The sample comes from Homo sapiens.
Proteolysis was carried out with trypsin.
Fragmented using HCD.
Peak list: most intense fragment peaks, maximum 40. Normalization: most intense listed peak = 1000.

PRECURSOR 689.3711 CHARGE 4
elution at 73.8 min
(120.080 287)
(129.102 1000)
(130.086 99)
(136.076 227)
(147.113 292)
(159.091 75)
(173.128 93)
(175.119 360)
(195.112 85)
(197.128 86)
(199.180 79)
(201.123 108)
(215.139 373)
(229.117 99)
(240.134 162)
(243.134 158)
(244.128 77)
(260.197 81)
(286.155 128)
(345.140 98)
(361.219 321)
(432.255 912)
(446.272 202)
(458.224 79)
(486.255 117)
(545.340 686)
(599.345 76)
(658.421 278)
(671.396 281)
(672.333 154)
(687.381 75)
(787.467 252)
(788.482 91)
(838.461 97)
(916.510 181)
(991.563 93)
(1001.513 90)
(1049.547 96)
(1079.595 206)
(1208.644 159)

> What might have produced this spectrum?
LEKDLSFKDTQLKEYEELLASVR, firm

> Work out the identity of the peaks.
y4	432.26
y5	545.34
a2	215.14
y1	175.12
y3	361.22
imm F	120.08
y6	658.42
y7	787.47
imm Y	136.08
y8	916.51
b2	243.13
b4	486.26
int(LS)	201.12
int(DL)	229.12
int(DTQ)	345.14
int(LS-CO)	173.13
int(DTQL)	458.22
int(KD)	244.13
b5	599.35

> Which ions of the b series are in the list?
b2, b4 and b5.

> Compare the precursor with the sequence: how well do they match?
The mass error is +2.4 ppm, as the calculated m/z is 689.3695.